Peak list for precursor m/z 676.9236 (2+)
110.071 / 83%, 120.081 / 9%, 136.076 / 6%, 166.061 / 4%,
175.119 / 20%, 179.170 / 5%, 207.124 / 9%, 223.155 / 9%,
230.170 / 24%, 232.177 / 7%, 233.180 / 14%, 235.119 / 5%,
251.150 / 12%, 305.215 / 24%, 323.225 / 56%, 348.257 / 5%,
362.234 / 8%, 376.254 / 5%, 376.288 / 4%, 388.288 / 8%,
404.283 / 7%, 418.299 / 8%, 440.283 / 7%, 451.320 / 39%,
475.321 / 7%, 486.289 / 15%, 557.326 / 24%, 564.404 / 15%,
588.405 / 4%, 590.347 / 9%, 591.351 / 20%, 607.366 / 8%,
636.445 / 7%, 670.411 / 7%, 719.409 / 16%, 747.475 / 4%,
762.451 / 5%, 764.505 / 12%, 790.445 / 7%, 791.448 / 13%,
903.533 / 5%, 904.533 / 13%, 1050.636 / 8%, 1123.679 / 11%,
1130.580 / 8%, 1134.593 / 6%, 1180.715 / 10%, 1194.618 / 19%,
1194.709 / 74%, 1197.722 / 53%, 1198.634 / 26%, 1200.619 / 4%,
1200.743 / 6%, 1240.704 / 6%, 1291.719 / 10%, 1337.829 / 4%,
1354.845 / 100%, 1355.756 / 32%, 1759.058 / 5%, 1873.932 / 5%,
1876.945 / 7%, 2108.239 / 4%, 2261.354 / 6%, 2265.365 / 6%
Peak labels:
- y1 +K[TMTpro], 451.320
- y2 +L, 564.404
- b1 +[TMTpro]-G, 362.234
- b2 +L, 475.321
- b3 +D, 590.347
- whole tag, 305.215
Leading candidate: [TMTpro]-GLDQALK[TMTpro] (probable)
Monoisotopic mass: 1351.8320 Da
Precursor error: +0.4 ppm
Intensity explained: 10%
Backbone bonds with an ion: 5 of 6
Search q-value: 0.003
From protein: Zinc finger C2HC domain-containing protein 1A (Zc2hc1a, A0A8I6AU51)
Protein's organism: Rattus norvegicus
Order not shown by the fragments: Q4-A5

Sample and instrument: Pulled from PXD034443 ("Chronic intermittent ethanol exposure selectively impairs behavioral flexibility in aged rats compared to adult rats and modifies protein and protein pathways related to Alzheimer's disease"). Material from Rattus norvegicus was analysed. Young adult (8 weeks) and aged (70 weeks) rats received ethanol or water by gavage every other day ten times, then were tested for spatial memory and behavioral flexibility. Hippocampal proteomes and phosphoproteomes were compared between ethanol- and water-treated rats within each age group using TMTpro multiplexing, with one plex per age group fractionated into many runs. Sample details: material: hippocampus; time: aged (70 weeks old at start); tmt mix: ethanol gavage and water gavage rats; fraction: 6. The protein sample was treated with trypsin for digestion. Acquisition instrument: Q Exactive HF.